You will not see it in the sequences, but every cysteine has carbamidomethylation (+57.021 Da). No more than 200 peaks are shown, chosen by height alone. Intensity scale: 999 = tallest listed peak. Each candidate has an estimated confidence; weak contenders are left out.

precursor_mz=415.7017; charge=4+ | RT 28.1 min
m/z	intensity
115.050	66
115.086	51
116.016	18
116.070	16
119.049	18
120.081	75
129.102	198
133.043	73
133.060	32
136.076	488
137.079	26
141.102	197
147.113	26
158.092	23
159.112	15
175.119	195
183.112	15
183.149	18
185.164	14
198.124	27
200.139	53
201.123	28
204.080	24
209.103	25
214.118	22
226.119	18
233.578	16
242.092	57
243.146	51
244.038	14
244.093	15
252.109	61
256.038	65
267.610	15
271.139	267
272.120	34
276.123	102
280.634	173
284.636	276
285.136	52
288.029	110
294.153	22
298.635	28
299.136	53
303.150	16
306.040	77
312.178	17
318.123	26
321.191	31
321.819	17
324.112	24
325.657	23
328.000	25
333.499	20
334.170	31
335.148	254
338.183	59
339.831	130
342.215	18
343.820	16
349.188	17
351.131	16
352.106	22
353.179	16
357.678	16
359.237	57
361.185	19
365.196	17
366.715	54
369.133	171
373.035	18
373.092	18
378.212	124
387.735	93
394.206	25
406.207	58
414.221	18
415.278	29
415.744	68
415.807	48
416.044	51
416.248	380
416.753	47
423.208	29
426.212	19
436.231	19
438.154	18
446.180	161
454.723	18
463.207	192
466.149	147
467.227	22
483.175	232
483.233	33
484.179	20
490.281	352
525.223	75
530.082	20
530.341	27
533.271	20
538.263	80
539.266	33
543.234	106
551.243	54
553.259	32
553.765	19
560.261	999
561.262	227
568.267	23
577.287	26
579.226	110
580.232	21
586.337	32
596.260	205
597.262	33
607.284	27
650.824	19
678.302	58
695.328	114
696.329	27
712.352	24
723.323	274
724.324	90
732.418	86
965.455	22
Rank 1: CAHNIVK[+114.0429]YPQCR
Confidence in the match: almost certain, 99%
Not ruled out: -
Molecular formula: C69H110N24O20S2 | Cleavages seen: 9 of 11 | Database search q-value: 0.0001 | Organism: Mus musculus | Measured neutral mass: 1658.778 Da | Order taken from the database: C1-H3
Fragment annotation: 560.261: y4; 136.076: Y immonium; 723.323: y5; 335.148: y2; 483.175: b4; 561.262: y4 M+1; 596.260: b5; 175.119: y1; 463.207: y3; 280.634: y4++; 369.133: b3; 446.180: y3-NH3; 466.149: b4-NH3; 378.212: internal K[+114.0429]Y-CO; 695.328: b6; 543.234: y4-NH3; 724.324: y5 M+1; 133.043: a1; 252.109: internal HN; 678.302: b6-NH3; 406.207: internal K[+114.0429]Y; 242.092: b4++; 272.120: y4-NH3++; 597.262: b5 M+1; 483.233: y6++; 298.635: b5++; 198.124: internal PQ-CO; 696.329: b6 M+1; 318.123: y2-NH3; 137.079: Y immonium M+1; 209.103: internal AH; 204.080: a2; 568.267: a5; 158.092: y1-NH3; 965.455: y6; 484.179: b4 M+1; 436.231: internal AHNI; 342.215: internal VK[+114.0429]; 226.119: internal PQ; 233.578: b4-NH3++

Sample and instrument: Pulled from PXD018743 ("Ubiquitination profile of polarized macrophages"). Source species: Mus musculus. Recorded for this sample: material: macrophages; treatment: interleukin-4; extract: K-ε-GG ubiquitin remnant peptide enrichment. The protein sample was treated with trypsin for digestion. Instrument: Q Exactive; fragmentation: HCD.